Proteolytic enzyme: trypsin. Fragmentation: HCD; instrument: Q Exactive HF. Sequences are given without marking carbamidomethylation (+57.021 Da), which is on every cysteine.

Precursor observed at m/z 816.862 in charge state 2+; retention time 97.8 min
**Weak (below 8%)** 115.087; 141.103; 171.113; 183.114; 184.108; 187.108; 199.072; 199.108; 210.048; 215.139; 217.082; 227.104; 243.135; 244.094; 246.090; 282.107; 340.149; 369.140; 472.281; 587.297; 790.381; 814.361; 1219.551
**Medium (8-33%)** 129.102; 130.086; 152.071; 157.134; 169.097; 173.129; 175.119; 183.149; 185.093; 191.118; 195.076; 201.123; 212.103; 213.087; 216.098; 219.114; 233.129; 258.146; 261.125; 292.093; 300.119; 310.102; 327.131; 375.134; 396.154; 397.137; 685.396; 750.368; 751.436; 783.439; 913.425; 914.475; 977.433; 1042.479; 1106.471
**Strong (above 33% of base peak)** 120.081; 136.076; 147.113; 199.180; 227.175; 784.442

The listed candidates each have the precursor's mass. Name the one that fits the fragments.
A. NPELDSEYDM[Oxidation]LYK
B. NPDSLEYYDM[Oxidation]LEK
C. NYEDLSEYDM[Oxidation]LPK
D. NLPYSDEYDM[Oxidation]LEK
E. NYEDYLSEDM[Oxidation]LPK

Which one? B, NPDSLEYYDM[Oxidation]LEK. For the b and y ions, the match counts are 3 for A, 7 for B, 1 for C, 2 for D and 1 for E.

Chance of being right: 99%
Assignments: y1 = 147.113 | y6 = 814.361 | y7 = 977.433 | y8 = 1106.471 | y9 = 1219.551 | b2 = 212.103 | b3 = 327.131 | y1-H2O = 129.102 | y1-NH3 = 130.086 | y2-H2O = 258.146 | y6-CH4SO = 750.368 | y7-CH4SO = 913.425 | y8-CH4SO = 1042.479 | b2-NH3 = 195.076 | b3-NH3 = 310.102 | b4-H2O = 396.154 | b4-NH3 = 397.137 | a2 = 184.108 | internal PDS-H2O = 282.107 | internal PDS = 300.119 | Imm-Y = 136.076